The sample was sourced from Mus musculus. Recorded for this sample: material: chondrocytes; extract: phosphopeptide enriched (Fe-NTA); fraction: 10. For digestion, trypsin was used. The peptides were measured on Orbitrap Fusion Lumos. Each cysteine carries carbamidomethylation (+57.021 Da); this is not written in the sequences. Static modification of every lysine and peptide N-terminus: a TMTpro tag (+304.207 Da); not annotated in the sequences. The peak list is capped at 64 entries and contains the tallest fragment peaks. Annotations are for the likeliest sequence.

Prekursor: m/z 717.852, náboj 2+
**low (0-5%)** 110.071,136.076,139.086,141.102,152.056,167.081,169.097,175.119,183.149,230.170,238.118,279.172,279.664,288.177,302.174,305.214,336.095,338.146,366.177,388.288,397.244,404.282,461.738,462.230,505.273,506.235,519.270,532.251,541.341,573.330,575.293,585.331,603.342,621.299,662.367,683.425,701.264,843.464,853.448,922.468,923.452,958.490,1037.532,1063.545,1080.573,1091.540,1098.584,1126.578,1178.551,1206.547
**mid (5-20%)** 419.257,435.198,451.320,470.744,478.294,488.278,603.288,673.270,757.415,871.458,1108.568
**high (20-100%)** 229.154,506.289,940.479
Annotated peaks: y2 (229.154); y4 (397.244); b1 (419.257); b2 (506.289); b3 (603.342); b5 (757.415); b6 (871.458); b9 (1206.547); b2-18 (488.278); b3-18 (585.331); b6-18 (853.448); b7-98 (940.479); b8-98 (1037.532); b9-98 (1108.568); a2 (478.294); a6 (843.464); a9 (1178.551); internal-PA-28 (141.102); internal-PA (169.097); internal-S(ph)PA (336.095); internal-PPGN (366.177); intact tag (305.214)
Assignment: NSPPGNS(ph)PAPL
Reliability: 0.99
Close rivals: none
Modifications: phosphorylation on S7
Theoretical neutral mass: 1433.6877 Da
Share of listed intensity explained: 64%
Protein's organism: Mus musculus